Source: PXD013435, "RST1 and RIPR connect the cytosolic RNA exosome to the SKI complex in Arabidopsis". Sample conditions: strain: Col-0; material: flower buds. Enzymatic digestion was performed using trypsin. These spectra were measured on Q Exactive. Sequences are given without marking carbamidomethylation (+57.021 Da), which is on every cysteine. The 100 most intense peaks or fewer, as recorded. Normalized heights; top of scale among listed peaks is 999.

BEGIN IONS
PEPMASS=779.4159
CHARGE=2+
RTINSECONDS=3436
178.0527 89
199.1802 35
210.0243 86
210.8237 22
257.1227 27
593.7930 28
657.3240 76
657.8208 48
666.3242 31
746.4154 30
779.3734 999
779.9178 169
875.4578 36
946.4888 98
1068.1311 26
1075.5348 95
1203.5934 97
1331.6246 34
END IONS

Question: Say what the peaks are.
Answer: y6 (746.4154), y7 (875.4578), y8 (946.4888), y9 (1075.5348), y10 (1203.5934), y11^2 (666.3242), y10-NH3^2 (593.7930), y11-H2O^2 (657.3240), a2 (199.1802), internal-QQ (257.1227), y11-H2O^2 13C (657.8208)

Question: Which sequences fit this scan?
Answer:
1. LLQQEAEENSKLR (very strong, 99%)